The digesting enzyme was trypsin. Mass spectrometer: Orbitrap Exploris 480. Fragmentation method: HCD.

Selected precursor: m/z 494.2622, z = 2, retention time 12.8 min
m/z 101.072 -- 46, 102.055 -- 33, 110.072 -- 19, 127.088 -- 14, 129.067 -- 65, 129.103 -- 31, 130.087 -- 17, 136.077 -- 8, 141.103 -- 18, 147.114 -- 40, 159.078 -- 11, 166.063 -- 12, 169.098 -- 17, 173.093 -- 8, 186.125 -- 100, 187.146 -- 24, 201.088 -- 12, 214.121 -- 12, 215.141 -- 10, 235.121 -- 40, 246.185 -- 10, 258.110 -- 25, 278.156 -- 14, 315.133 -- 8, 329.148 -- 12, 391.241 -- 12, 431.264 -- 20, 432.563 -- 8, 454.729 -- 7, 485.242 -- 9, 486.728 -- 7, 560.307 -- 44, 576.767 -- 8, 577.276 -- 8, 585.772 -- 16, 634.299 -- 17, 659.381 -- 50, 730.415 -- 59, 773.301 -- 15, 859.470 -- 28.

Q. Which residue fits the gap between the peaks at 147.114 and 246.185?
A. Difference 99.071, in line with valine (V) (residue mass 99.068).

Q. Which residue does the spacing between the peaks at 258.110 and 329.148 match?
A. Spacing 71.038 -> alanine (A), residue mass 71.037.

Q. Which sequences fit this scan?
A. GAEAVENAVK (confident)

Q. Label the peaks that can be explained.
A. 101.072 = a2; 102.055 = Imm-E; 129.067 = b2; 129.103 = y1-H2O; 130.087 = y1-NH3; 147.114 = y1; 173.093 = internal AE-CO; 201.088 = internal AE; 246.185 = y2; 258.110 = b3; 315.133 = internal ENA; 329.148 = b4; 431.264 = y4; 560.307 = y5; 659.381 = y6; 730.415 = y7